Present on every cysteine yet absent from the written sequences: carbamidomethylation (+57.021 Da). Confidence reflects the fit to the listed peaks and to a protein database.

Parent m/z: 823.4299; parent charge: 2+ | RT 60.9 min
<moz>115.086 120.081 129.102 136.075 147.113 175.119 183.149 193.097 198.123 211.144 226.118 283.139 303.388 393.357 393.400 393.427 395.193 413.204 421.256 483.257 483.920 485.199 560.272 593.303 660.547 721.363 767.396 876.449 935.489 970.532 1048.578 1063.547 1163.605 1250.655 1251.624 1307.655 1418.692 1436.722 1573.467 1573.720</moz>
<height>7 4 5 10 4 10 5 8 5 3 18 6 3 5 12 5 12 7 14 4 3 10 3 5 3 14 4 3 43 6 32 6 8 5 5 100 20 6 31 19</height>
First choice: IPQGSDLLTQGDVFR
P(correct): 99%
Modifications: none
Chemical formula: C72H116N20O24
Calculated mass: 1644.8471 Da
Precursor error: -1.1 ppm
Matched intensity: 64%
Backbone bonds with an ion: 9 of 14
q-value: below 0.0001
From protein: Glycogen [starch] synthase (A0A3Q0KCW2)
Protein positions: 426-440
Taxon: Schistosoma mansoni
Neutral mass: 1644.845 Da
Order not fixed by the main ion series: I1-P2, G4-S5, L8-T9, G11-D12, V13-F14
Assigned peaks: 175.119 [y1], 421.256 [y3], 593.303 [y5], 721.363 [y6], 935.489 [y8], 1048.578 [y9], 1163.605 [y10], 1307.655 [y12], 211.144 [b2], 483.257 [b5], 1418.692 [y13-NH3], 183.149 [a2], 198.123 [int(PQ-CO)], 226.118 [int(PQ)], 283.139 [int(PQG)], 485.199 [int(PQGSD)], 120.081 [immonium F]

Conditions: Source species: Schistosoma mansoni. Sample conditions: material: esophageal fragment of adult worm; time: adult, 45 days after mouse infection. The peptides come from proteins digested with trypsin. Tandem mass spectra were obtained on Q Exactive HF.